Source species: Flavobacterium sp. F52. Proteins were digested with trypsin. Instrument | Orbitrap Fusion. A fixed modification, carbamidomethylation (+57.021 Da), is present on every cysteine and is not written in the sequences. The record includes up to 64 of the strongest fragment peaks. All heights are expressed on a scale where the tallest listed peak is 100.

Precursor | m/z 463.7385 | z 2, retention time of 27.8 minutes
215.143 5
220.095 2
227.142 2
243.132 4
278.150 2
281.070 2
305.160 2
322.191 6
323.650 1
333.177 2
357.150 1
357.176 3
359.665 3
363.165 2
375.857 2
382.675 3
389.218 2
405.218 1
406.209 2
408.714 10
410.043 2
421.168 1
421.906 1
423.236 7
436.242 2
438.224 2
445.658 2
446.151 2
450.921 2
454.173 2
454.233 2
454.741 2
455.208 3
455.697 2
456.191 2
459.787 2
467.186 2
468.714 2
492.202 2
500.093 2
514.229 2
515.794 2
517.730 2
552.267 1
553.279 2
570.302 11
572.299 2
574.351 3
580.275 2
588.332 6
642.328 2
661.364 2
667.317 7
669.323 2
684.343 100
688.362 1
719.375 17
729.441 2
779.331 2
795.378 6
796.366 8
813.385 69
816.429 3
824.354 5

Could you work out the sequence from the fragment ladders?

Neutral mass 925.462 Da (precursor m/z 463.7385, 2+).

The y-ion series, read from the C-terminus, with a start of 19.018 (water plus a proton):
y2 322.191: +303.173 = a gap consistent with F + R
y3 423.236: +101.045 = T
y4 570.302: +147.066 = F
y5 684.343: +114.041 = N
y6 813.385: +129.042 = E
From the last y ion up to MH+: 113.08 = L/I

b-ion series, N-terminus onward, starting at 1.007 (a proton):
b2 243.132: +242.125 = a gap consistent with E + L/I, or K + N
b3 357.176: +114.044 = N

So far the sequence reads LENFT[303.173 Da], with masses in place of the unread parts. I and L are not distinguished.

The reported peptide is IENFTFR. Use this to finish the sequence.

FR accounts for the 303.173 gap (calc. 303.170).
Its calculated mass is 925.466 Da, and the precursor gives 925.462.

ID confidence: near certain
Peak annotations: 322.191 y2, 423.236 y3, 570.302 y4, 684.343 y5, 813.385 y6, 243.132 b2, 357.176 b3, 305.160 y2-NH3, 405.218 y3-H2O, 406.209 y3-NH3, 553.279 y4-NH3, 667.317 y5-NH3, 795.378 y6-H2O, 796.366 y6-NH3, 215.143 a2, 454.741 p-H2O(2+), 363.165 NFT internal